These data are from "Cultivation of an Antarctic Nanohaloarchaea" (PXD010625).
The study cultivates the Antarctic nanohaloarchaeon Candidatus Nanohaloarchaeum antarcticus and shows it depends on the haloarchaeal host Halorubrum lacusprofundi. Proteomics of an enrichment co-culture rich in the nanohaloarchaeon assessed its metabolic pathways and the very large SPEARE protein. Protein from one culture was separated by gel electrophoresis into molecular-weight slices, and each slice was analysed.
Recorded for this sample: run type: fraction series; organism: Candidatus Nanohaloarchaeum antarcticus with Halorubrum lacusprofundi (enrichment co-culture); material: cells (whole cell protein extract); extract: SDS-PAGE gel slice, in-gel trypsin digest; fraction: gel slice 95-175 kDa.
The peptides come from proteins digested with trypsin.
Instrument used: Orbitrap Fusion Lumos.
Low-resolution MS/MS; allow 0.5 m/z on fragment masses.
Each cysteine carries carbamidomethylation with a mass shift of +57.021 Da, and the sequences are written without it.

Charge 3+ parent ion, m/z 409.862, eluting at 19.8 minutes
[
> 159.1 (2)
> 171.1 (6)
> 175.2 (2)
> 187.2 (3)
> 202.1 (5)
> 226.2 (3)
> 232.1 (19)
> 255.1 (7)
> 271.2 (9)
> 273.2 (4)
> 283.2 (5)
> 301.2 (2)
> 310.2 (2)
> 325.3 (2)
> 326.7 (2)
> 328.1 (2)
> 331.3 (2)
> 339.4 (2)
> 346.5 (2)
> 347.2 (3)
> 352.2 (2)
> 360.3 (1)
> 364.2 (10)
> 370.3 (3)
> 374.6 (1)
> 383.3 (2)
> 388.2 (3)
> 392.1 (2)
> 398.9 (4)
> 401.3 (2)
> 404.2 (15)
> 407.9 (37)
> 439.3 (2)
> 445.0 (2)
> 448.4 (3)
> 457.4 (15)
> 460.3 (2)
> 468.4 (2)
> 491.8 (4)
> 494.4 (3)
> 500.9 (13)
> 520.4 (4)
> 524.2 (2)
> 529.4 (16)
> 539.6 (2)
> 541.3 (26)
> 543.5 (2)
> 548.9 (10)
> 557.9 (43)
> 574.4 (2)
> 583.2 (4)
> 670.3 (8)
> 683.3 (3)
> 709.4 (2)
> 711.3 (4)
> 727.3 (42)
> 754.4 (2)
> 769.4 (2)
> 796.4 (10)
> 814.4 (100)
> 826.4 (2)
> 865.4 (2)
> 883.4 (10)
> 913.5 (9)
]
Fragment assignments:
232.1,y(2) +GR
347.2,y(3) +D
404.2,y(4) +G
541.3,y(5) +H
670.3,y(6) +E
727.3,y(7) +G
364.2,y(7)²⁺
814.4,y(8) +S
407.9,y(8)²⁺
913.5,y(9) +V
457.4,y(9)²⁺
500.9,y(10)²⁺ +S
529.4,y(11)²⁺ +G
557.9,y(12)²⁺ +G
171.1,b(2) +LG
326.7,y(6)-H2O²⁺
491.8,y(10)-H2O²⁺
548.9,y(12)-H2O²⁺
796.4,y(8)-H2O or a(9)
Best hit: LGGSVSGEHGDGR
Certainty: high
PTMs: none; Elemental formula: C48H78N18O20; Calculated mass: 1226.5640 Da; Intensity explained: 75%; Cleavages seen: 11 of 12; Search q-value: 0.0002; Residues whose order the peaks leave open: G12-R13